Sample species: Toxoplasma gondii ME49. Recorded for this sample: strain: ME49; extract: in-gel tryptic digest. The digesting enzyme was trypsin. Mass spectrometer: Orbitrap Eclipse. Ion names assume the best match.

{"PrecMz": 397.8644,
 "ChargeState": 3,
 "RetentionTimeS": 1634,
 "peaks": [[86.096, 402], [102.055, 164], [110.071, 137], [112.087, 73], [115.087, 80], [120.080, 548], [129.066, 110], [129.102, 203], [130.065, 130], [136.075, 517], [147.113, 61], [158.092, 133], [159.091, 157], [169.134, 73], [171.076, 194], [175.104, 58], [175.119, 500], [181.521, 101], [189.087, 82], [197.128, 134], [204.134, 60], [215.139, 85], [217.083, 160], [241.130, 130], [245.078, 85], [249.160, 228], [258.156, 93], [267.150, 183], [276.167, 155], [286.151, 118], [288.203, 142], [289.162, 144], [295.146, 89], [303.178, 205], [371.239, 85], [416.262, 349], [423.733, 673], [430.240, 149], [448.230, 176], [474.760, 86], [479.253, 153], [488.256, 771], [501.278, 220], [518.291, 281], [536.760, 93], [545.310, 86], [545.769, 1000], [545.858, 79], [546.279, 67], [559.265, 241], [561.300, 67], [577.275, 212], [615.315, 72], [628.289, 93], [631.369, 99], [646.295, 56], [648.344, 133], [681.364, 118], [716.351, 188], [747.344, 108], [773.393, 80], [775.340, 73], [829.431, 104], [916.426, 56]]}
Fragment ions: y1 = 175.12, y3 = 448.23, y4 = 577.28, y6²⁺ = 423.73, y7²⁺ = 488.26, y8²⁺ = 545.77, b2 = 217.08, b5 = 615.32, y1-NH3 = 158.09, y4-H2O = 559.27, y5-NH3 = 716.35, y6-NH3 = 829.43, y7-H2O²⁺ = 479.25, y8-H2O²⁺ = 536.76, a2 = 189.09, internal-DE = 245.08, internal-RE-CO = 258.16, internal-RE = 286.15, imm L/I = 86.10, imm E = 102.06, imm R-NH3 = 112.09, imm W = 159.09
Sequence: TDELRESWR
P(correct): 0.99
Mods: none
Formula: C50H78N16O18
Intensity explained: 48%
Bonds covered: 6 of 8
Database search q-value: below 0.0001
Source protein: Glucose-6-phosphate 1-dehydrogenase (TGME49_294200, A0A125YWK7)
Taxon: Toxoplasma gondii
Order not fixed by the main ion series: L4-R5, S7-W8